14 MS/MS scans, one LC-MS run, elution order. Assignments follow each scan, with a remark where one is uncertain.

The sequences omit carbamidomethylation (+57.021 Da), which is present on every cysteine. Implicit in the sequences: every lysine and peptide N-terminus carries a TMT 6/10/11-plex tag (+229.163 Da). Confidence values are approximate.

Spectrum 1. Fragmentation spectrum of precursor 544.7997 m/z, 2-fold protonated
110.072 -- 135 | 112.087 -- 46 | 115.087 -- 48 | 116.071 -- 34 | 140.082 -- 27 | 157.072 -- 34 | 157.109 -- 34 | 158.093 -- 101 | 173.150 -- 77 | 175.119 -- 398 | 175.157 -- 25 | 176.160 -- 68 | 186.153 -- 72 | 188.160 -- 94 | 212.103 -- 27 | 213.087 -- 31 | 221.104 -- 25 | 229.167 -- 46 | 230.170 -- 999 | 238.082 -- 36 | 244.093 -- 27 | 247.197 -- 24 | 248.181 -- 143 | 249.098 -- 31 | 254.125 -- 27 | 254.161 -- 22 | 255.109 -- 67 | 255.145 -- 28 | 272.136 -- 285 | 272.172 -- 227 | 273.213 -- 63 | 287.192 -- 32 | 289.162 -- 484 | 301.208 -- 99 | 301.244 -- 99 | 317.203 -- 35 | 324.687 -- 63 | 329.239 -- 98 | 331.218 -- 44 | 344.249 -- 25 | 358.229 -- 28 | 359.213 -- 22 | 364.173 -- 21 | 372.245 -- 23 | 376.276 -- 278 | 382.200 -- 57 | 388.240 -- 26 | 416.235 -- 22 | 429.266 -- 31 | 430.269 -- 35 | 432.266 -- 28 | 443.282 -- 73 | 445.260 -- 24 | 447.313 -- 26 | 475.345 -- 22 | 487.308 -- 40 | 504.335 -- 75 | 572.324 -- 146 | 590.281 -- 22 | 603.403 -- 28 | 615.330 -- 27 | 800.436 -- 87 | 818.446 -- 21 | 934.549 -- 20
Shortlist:
- VNEIDNR (doubtful, 25%)
- something else (leaning, 75%)
Precursor neutral mass: 1087.585 Da
Peak annotations: 112.087 (Imm-R-NH3), 157.109 (y1-H2O+), 158.093 (y1-NH3+), 175.119 (y1+), 230.170 (cleaved tag), 272.136 (y2-NH3+), 289.162 (y2+), 301.244 (a1+), 329.239 (b1+), 443.282 (b2+), 572.324 (b3+), 800.436 (b5+)

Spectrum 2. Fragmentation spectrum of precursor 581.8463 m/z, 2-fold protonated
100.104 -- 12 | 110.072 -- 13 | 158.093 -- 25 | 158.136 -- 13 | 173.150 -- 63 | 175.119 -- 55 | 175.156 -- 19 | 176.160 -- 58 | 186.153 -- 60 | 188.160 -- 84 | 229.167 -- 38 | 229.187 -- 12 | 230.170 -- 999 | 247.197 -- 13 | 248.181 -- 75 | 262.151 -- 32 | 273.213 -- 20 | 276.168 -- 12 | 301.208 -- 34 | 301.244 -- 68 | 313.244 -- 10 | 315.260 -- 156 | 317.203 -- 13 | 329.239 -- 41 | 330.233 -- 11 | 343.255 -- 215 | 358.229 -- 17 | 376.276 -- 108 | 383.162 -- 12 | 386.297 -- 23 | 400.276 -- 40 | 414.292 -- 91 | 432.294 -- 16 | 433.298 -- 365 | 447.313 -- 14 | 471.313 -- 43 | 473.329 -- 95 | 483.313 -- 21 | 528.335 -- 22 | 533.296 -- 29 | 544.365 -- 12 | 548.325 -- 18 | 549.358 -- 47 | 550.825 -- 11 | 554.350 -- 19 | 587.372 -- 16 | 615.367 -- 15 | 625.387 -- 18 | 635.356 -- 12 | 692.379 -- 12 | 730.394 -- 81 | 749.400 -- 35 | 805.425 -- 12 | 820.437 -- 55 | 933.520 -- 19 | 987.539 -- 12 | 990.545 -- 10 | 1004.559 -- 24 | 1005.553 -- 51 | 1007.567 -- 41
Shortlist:
- LAGDSGGK (tentative, 55%)
- something else (tentative, 45%)
Precursor neutral mass: 1161.678 Da
Peak annotations: 230.170 (cleaved tag), 315.260 (a1+), 343.255 (b1+), 376.276 (y1+), 386.297 (a2+), 414.292 (b2+), 433.298 (y2+), 471.313 (b3+), 692.379 (y5+), 730.394 (b6+), 749.400 (y6+), 820.437 (y7+)

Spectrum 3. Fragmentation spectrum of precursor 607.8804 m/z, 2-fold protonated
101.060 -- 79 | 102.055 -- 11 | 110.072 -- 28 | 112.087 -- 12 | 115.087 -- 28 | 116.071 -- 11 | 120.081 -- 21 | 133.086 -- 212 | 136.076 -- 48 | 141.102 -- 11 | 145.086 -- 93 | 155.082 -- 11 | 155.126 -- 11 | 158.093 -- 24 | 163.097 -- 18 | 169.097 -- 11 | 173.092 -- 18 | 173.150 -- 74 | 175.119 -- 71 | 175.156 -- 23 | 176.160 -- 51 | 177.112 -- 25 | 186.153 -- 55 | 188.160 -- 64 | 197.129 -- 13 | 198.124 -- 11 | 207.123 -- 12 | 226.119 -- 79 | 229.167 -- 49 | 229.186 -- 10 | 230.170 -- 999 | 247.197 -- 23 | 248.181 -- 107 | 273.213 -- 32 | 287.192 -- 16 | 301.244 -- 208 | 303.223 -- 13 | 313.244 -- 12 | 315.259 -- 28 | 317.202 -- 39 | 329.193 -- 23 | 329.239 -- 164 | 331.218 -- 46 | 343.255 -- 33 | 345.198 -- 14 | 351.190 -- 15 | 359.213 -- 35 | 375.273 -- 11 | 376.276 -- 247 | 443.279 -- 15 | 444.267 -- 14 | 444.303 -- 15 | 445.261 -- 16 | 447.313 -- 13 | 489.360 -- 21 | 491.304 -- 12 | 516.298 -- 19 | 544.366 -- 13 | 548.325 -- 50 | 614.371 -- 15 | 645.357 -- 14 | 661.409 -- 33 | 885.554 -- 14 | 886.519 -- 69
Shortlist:
- VPQIGDK (leaning, 65%)
- something else (doubtful, 35%)
Precursor neutral mass: 1213.746 Da
Peak annotations: 230.170 (cleaved tag), 301.244 (a1+), 329.239 (b1+), 376.276 (y1+), 491.304 (y2+), 548.325 (y3+), 661.409 (y4+), 886.519 (y6+)

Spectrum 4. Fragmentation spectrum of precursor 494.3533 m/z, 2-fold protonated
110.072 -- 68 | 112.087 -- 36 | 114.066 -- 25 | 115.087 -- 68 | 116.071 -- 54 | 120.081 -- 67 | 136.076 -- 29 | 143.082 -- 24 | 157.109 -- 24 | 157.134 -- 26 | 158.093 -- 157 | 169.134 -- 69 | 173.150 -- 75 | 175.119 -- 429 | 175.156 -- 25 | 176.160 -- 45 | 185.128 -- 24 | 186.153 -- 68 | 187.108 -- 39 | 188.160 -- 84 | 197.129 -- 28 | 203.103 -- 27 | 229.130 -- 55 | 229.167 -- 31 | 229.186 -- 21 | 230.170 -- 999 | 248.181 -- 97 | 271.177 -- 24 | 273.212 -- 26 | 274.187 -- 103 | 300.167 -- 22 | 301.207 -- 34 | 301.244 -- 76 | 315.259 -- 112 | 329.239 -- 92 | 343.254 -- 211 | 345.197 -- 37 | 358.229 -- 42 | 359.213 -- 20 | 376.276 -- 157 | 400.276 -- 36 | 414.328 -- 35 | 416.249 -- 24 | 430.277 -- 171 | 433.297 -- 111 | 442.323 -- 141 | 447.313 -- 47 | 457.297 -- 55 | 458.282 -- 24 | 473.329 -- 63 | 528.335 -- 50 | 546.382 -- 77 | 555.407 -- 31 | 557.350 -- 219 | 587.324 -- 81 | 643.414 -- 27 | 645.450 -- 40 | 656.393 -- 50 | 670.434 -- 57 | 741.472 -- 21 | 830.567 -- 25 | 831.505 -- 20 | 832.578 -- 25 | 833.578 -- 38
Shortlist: not identified
Precursor neutral mass: 986.692 Da

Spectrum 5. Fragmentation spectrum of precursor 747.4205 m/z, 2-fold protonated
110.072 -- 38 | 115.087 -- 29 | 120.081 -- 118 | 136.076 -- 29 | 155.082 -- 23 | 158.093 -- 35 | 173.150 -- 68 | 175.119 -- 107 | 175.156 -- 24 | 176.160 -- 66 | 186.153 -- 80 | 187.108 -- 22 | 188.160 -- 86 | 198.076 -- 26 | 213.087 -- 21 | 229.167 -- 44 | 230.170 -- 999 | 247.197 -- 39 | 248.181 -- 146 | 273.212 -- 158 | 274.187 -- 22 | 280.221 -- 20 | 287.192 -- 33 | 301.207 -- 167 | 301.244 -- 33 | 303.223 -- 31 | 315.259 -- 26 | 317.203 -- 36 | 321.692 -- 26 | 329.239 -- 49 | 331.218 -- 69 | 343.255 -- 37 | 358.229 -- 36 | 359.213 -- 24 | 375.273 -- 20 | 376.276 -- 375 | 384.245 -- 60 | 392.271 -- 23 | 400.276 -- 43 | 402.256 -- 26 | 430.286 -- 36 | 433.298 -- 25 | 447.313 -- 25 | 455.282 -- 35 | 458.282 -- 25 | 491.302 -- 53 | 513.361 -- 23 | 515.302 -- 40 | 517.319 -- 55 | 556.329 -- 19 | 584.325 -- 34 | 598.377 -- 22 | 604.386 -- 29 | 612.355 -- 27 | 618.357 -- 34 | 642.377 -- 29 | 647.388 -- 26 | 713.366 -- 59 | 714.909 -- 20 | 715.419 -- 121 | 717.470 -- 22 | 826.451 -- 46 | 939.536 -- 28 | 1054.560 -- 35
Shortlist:
- AM[Oxidation]AEELIDK (leaning, 70%)
- something else (doubtful, 30%)
Precursor neutral mass: 1492.826 Da
Peak annotations: 230.170 (cleaved tag), 273.212 (a1+), 301.207 (b1+), 376.276 (y1+), 384.245 (b2-CH4SO+), 455.282 (b3-CH4SO+), 491.302 (y2+), 584.325 (b4-CH4SO+), 604.386 (y3+), 713.366 (b5-CH4SO+), 715.419 (prec-CH4SO++), 717.470 (y4+), 826.451 (b6-CH4SO+), 939.536 (b7-CH4SO+), 1054.560 (b8-CH4SO+)

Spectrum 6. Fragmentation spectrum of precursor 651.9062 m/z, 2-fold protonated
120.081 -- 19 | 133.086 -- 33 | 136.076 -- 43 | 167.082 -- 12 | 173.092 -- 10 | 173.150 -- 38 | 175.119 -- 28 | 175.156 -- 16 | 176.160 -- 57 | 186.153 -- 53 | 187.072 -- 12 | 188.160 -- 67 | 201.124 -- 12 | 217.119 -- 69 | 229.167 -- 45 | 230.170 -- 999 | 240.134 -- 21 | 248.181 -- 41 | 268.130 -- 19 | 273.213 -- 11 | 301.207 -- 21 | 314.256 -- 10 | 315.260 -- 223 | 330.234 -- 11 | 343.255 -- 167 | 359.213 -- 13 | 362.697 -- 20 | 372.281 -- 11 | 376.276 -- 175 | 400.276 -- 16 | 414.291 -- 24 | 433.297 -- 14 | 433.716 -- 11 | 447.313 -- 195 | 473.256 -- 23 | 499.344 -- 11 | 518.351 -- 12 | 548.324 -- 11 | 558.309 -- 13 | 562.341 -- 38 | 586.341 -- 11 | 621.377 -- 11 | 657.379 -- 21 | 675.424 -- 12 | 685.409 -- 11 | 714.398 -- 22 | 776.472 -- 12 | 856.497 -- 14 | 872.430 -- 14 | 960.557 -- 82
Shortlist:
- IPSTLDAK (fairly confident, 95%)
Protein's organism: Emiliania huxleyi
Precursor neutral mass: 1301.798 Da
Peak annotations: 230.170 (cleaved tag), 315.260 (a1+), 343.255 (b1+), 376.276 (y1+), 447.313 (y2+), 499.344 (a3+), 562.341 (y3+), 675.424 (y4+), 776.472 (y5+), 856.497 (b6+), 960.557 (y7+)

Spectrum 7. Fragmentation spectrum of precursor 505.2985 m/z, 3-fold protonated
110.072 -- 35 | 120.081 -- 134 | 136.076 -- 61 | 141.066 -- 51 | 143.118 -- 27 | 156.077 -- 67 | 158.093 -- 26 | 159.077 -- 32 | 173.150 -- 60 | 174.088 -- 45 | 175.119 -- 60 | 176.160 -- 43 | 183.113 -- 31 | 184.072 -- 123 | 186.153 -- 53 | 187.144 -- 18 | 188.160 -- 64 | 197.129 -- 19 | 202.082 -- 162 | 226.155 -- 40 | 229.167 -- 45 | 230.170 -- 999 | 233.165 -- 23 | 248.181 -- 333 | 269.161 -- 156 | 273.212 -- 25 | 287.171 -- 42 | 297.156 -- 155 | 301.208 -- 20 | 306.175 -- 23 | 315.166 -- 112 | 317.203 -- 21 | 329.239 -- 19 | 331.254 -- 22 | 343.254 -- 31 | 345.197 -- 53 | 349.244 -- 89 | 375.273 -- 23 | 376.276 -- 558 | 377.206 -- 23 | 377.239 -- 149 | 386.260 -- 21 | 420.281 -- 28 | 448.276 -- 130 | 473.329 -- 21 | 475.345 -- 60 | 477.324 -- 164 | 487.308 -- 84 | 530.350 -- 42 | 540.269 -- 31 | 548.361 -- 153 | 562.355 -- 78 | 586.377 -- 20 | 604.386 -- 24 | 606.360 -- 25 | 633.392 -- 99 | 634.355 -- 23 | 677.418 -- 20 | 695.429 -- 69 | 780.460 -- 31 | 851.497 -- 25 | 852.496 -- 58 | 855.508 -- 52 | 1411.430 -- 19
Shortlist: no peptide assigned
Precursor neutral mass: 1512.874 Da

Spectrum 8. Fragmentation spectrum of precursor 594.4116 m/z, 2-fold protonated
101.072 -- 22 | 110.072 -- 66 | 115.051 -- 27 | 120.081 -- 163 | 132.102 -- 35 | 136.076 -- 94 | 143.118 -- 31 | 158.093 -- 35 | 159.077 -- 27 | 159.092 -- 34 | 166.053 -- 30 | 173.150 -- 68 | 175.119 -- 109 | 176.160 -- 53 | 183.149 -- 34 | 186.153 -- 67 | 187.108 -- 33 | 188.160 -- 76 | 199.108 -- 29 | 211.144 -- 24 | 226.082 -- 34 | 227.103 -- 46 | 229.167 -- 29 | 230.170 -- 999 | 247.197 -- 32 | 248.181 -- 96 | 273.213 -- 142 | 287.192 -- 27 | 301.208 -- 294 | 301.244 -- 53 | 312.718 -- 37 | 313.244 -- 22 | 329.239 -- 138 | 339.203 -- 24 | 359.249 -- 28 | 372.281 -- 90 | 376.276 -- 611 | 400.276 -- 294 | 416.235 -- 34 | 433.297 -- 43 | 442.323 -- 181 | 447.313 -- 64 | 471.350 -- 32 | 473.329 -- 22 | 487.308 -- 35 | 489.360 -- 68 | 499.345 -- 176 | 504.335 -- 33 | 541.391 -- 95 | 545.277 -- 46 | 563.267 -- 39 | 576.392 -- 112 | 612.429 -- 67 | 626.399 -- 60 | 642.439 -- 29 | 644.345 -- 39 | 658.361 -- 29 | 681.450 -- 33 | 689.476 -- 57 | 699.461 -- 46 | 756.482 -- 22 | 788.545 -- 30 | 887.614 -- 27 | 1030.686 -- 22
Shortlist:
- AVVISLK (fairly confident, 90%)
Precursor neutral mass: 1186.809 Da
Peak annotations: 230.170 (cleaved tag), 273.213 (a1+), 301.208 (b1+), 359.249 (y1-NH3+), 372.281 (a2+), 376.276 (y1+), 400.276 (b2+), 471.350 (a3+), 489.360 (y2+), 499.345 (b3+), 576.392 (y3+), 612.429 (b4+), 681.450 (b5-H2O+), 689.476 (y4+), 699.461 (b5+), 788.545 (y5+), 887.614 (y6+)

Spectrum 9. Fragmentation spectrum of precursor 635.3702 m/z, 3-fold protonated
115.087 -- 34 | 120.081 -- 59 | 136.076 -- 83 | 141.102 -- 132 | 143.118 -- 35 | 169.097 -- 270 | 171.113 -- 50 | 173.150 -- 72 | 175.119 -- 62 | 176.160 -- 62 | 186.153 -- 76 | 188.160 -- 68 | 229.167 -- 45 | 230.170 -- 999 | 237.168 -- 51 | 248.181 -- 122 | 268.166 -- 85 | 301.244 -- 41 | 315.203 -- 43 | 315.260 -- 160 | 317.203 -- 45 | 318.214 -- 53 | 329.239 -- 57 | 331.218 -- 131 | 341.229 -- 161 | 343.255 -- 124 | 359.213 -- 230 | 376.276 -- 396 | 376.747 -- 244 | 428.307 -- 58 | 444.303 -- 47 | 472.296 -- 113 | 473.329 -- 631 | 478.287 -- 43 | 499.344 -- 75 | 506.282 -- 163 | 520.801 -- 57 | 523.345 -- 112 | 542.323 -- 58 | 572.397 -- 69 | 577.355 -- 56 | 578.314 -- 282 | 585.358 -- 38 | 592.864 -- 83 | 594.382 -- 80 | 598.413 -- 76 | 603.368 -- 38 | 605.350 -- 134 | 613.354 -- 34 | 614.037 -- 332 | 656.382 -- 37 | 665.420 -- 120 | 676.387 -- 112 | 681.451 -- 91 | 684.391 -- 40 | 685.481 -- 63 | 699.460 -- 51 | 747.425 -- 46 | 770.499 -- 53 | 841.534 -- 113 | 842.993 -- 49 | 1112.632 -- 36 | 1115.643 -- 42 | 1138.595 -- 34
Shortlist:
- IEM[Oxidation]TLRDDIVPK (fairly confident, 90%)
Protein's organism: Emiliania huxleyi
Precursor neutral mass: 1903.089 Da
Peak annotations: 230.170 (cleaved tag), 237.168 (y2++), 315.260 (a1+), 343.255 (b1+), 376.276 (y1+), 444.303 (a2+), 472.296 (b2+), 473.329 (y2+), 572.397 (y3+), 592.864 (y8++), 614.037 (prec-CH4SO+++), 656.382 (b4-CH4SO+), 685.481 (y4+)

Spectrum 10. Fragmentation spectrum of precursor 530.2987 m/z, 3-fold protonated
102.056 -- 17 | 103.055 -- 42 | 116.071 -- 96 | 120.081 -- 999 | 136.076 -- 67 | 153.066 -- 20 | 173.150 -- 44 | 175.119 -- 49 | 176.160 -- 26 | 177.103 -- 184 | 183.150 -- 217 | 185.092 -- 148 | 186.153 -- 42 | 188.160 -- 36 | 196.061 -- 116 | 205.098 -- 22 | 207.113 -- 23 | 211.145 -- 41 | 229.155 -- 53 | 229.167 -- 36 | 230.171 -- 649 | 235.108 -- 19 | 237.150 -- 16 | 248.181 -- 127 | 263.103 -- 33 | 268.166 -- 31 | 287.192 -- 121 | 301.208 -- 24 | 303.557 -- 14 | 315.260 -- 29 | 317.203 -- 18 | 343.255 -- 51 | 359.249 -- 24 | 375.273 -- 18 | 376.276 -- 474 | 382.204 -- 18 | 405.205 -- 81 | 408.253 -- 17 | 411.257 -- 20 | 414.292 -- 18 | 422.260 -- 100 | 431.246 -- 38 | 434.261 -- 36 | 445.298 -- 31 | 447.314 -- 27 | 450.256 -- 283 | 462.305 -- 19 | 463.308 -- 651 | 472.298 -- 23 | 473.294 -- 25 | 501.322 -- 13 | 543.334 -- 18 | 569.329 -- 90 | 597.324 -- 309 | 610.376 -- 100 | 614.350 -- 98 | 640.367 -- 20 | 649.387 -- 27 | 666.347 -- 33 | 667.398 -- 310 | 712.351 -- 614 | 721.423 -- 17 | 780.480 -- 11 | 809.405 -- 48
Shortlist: unidentified
Precursor neutral mass: 1587.874 Da

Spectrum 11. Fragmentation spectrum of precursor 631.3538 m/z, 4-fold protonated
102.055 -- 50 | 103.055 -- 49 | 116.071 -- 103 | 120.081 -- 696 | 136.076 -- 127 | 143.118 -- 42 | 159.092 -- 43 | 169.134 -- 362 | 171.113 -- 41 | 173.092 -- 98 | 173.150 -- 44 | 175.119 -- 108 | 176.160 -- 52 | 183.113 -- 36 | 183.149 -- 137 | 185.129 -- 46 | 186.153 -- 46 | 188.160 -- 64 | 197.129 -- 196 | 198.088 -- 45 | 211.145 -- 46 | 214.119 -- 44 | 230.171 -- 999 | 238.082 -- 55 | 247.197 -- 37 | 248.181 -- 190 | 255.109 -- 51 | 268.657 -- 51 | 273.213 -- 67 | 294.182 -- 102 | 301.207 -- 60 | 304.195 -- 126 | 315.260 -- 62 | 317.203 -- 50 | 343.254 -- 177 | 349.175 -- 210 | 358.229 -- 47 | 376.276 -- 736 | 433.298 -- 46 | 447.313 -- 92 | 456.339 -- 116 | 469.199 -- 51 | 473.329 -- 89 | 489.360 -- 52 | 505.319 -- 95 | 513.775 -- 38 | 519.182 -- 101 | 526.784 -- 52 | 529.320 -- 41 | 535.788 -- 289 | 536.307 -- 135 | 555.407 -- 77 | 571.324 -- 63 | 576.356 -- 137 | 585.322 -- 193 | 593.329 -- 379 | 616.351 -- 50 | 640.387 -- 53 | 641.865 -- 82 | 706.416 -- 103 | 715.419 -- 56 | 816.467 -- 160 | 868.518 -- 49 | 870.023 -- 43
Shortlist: no reliable match
Precursor neutral mass: 2521.386 Da

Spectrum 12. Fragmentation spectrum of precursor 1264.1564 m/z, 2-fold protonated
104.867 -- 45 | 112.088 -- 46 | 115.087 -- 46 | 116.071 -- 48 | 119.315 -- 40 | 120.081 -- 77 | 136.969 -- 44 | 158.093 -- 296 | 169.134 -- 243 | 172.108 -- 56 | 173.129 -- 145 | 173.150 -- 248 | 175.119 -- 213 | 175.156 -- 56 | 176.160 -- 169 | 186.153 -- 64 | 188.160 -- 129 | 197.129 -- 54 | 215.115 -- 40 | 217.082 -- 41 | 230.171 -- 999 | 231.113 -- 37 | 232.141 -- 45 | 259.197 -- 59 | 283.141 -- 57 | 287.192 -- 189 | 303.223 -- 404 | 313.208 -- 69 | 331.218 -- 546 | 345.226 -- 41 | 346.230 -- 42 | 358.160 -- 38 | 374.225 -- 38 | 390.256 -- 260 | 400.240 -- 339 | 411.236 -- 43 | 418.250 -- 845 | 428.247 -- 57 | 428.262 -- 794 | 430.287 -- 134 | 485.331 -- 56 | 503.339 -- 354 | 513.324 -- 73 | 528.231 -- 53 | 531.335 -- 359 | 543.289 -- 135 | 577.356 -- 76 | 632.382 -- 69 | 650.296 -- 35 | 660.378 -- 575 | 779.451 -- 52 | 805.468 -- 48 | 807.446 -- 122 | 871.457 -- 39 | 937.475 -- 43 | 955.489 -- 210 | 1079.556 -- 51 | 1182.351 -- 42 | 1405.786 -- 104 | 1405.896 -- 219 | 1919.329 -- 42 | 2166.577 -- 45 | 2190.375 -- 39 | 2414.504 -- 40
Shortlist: none found
Precursor neutral mass: 2526.298 Da

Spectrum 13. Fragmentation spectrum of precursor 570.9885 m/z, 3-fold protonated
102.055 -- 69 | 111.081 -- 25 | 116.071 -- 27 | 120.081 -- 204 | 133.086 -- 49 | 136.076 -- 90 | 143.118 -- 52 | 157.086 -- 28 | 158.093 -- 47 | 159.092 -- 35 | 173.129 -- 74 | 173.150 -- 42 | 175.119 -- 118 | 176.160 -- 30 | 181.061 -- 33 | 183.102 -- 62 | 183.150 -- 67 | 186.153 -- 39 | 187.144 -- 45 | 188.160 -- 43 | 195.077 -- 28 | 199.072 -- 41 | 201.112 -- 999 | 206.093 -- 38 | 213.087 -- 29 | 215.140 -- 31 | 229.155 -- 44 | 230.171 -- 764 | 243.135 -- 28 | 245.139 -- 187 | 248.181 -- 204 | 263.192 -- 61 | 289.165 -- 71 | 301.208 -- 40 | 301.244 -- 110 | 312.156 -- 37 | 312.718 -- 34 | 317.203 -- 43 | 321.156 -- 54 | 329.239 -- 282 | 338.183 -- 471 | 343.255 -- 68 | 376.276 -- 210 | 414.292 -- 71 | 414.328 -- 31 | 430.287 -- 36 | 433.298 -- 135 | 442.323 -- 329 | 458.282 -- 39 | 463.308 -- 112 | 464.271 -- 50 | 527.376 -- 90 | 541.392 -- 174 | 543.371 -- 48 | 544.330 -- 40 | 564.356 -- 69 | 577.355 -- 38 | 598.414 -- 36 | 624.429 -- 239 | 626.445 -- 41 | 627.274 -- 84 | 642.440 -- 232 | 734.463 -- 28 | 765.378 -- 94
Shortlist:
- VLVTIESLSSDYR (fairly confident, 95%)
Precursor neutral mass: 1709.944 Da
Peak annotations: 102.055 (Imm-E), 136.076 (Imm-Y), 158.093 (y1-NH3+), 175.119 (y1+), 230.171 (cleaved tag), 301.244 (a1+), 321.156 (y2-NH3+), 329.239 (b1+), 338.183 (y2+), 414.328 (a2+), 442.323 (b2+), 541.392 (b3+), 624.429 (b4-H2O+), 627.274 (y5+), 642.440 (b4+)

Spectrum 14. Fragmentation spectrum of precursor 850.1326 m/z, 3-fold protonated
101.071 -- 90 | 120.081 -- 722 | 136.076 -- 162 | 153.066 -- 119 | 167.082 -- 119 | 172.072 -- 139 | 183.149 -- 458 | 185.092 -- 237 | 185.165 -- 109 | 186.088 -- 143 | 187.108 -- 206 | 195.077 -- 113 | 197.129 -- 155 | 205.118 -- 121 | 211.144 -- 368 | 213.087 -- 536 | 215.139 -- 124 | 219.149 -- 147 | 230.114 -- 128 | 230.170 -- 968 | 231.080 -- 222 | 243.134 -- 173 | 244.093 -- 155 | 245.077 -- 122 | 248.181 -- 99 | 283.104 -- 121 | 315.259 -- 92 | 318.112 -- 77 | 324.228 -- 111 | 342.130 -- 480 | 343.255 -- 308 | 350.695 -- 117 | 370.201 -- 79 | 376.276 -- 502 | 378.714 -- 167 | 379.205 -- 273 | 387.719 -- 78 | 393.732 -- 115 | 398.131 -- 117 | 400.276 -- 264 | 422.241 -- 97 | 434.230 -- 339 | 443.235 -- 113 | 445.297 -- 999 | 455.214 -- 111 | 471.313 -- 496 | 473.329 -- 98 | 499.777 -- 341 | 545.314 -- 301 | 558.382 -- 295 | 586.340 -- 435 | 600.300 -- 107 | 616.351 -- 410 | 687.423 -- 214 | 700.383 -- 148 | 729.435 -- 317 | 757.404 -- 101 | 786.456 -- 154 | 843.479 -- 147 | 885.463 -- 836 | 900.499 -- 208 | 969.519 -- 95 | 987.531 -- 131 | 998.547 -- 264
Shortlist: unidentified
Precursor neutral mass: 2547.376 Da

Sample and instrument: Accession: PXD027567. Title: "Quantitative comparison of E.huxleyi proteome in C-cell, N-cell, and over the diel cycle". The sample comes from Emiliania huxleyi. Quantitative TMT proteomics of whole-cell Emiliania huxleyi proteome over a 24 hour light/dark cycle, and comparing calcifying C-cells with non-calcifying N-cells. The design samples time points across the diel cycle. The digest was prepared with trypsin. Instrument: Q Exactive HF; fragmentation: HCD.